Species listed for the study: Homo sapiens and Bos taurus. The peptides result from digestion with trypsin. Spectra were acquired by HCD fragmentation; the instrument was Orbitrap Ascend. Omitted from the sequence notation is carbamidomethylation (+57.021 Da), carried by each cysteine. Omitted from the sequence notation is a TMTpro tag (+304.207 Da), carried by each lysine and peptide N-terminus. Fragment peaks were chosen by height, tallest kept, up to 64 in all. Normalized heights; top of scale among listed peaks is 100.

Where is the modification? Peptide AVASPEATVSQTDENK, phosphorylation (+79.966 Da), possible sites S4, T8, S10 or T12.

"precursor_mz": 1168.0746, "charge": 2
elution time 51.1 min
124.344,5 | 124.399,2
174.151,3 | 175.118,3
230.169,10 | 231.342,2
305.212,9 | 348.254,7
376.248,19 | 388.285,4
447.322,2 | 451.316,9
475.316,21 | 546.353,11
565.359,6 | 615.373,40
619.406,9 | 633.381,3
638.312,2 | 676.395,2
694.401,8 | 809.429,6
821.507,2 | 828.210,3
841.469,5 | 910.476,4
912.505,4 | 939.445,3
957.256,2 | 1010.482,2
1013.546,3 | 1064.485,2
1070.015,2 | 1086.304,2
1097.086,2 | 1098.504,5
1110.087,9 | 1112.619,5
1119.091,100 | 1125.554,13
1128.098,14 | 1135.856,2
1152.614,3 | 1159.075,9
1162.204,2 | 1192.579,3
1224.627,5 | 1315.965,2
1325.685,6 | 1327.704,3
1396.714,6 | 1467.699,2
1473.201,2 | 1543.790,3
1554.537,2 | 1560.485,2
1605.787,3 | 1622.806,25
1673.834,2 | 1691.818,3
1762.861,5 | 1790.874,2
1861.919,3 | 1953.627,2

Localized to S4: AVAS(+79.97)PEATVSQTDENK. y9 at 1325.685, y10 at 1396.714 and y12 at 1622.806 can be matched with the modification on S4, but not with it on T8. Ion(s) y7 at 1125.554, y10 at 1396.714 and y12 at 1622.806: match for S4, no match for S10. Fits S4, not T12: y7 at 1125.554, y10 at 1396.714 and y12 at 1622.806.

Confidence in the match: secure
Peaks accounted for: 451.316: y1; 565.359: y2; 694.401: y3; 809.429: y4; 910.476: y5; 1125.554: y7; 1224.627: y8; 1325.685: y9; 1396.714: y10; 1622.806: y12; 376.248: b1; 475.316: b2; 546.353: b3; 939.445: b6; 1010.482: b7; 676.395: y3-H2O; 1605.787: y12-NH3; 1691.818: y13-H3PO4; 1762.861: y14-H3PO4; 1861.919: y15-H3PO4; 615.373: b4-H3PO4; 841.469: b6-H3PO4; 912.505: b7-H3PO4; 1013.546: b8-H3PO4; 1112.619: b9-H3PO4; 1192.579: b9-H2O; 1327.704: b11-H3PO4; 1543.790: b13-H3PO4; 348.254: a1; 447.322: a2; 1119.091: p-H3PO4++; 1159.075: p-H2O++; 305.212: cleaved tag